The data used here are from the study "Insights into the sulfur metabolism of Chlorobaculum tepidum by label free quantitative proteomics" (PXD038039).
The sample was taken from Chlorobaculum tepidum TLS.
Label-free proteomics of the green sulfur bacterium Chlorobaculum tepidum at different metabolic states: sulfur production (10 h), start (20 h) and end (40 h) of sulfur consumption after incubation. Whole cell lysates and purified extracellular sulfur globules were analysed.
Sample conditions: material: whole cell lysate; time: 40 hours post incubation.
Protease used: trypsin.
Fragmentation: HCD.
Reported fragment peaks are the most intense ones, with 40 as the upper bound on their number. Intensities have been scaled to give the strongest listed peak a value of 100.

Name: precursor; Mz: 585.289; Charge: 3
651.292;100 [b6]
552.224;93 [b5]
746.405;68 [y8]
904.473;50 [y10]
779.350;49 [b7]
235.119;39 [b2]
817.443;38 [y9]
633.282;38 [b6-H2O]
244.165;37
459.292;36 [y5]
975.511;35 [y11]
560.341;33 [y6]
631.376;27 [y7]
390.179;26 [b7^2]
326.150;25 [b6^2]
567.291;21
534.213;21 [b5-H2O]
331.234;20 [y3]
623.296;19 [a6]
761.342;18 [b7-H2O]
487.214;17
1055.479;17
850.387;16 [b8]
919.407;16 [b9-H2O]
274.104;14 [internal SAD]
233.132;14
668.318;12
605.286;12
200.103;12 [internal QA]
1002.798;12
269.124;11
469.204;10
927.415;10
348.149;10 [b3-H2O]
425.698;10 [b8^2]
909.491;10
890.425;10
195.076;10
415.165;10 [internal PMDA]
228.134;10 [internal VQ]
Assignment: HPMDAVQASADATGAALK
Probability: 99%
Alternatives: none close
Modified residues: none
Elemental formula: C73H120N22O26S
Monoisotopic mass: 1752.8465 Da
Intensity explained: 80%
Backbone bonds with an ion: 11 of 17
Taxon: Chlorobaculum tepidum